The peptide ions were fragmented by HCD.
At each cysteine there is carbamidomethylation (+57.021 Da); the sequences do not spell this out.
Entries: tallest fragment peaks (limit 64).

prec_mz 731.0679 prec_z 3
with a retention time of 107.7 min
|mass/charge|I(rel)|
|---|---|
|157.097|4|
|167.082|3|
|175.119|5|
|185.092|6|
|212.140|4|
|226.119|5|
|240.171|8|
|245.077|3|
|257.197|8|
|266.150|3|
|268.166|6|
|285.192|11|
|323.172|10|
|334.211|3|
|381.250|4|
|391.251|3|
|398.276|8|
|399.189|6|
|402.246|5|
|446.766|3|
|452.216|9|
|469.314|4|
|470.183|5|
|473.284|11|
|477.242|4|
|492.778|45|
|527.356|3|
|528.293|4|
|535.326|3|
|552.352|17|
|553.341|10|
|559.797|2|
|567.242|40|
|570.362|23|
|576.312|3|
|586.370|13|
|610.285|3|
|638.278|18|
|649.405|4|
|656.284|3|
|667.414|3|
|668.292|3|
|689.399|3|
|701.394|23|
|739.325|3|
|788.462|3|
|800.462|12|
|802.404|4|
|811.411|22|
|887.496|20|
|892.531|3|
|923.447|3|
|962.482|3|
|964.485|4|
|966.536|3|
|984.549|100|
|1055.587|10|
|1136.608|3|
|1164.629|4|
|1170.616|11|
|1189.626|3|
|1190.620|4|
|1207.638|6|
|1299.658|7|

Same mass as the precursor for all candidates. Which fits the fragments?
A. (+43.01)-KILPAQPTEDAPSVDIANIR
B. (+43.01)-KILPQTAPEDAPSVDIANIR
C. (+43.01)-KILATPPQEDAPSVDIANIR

Answer: C, (+43.01)-KILATPPQEDAPSVDIANIR. The b and y ion matches total 19 for A, 19 for B and 24 for C.

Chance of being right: 0.99
Annotation: y9 984.55 | y9(2+) 492.78 | internal PPQED 567.24 | b5 570.36 | y6 701.39 | y15(2+) 811.41 | y8 887.50 | internal PPQEDA 638.28 | b5-H2O 552.35 | y5 586.37 | y7 800.46 | y11 1170.62 | y4 473.28 | b2 285.19 | internal PPQ 323.17 | y10 1055.59 | b5-NH3 553.34 | internal PPQE 452.22 | b3 398.28 | a2 257.20 | y12 1299.66 | b11 1207.64 | b2-NH3 268.17 | internal PS 185.09 | internal PSVD 399.19 | y1 175.12 | internal PQ 226.12 | y3 402.25 | b3-NH3 381.25 | b4 469.31 | b11-H2O 13C 1190.62 | y15-H2O(2+) 802.40 | internal PS-CO 157.10 | y10(2+) 528.29 | b6-H2O 649.41 | internal PS-H2O 167.08 | internal ED 245.08 | b6 667.41 | b8 892.53 | b11-H2O 1189.63 | b6(2+) 334.21 | y9-H2O 966.54 | b8(2+) 446.77 | b10 1136.61 | b10-H2O(2+) 559.80